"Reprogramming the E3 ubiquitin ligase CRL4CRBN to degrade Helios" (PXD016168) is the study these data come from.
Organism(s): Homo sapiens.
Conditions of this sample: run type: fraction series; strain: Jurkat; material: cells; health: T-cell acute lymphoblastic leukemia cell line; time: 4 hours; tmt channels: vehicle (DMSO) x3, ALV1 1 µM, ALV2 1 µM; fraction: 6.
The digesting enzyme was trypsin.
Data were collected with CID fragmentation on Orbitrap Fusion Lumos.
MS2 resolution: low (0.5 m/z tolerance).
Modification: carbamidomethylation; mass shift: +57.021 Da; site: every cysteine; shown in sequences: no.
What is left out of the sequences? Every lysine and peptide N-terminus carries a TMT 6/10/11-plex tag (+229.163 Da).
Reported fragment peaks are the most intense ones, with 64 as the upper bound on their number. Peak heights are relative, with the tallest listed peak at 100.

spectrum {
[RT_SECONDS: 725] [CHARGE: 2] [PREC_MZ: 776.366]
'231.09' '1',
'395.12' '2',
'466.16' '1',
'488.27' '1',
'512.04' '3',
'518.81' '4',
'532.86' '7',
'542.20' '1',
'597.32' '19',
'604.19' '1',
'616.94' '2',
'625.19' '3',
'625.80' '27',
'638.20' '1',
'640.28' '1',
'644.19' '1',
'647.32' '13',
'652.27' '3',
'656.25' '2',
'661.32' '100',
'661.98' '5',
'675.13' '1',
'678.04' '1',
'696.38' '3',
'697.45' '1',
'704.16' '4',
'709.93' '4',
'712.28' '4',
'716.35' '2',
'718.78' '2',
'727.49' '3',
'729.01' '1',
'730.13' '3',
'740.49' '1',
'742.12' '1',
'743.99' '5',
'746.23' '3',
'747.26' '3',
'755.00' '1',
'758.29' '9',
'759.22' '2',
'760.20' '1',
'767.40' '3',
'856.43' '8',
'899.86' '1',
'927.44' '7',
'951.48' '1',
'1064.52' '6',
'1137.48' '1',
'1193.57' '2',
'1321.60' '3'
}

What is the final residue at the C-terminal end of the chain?
Aspartate [D].

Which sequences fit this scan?
GQGPSAEAHEGAPD 0.99

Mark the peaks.
661.32 → b12^2+
625.80 → b11^2+
597.32 → b10^2+
856.43 → b7
532.86 → b9^2+
927.44 → b8
1064.52 → b9
709.93 → b13^2+
1321.60 → b12
727.49 → b6
767.40 → parent-18^2+
625.19 → y6
696.38 → y7
656.25 → b5
1193.57 → b10
231.09 → y2
697.45 → y7 M+1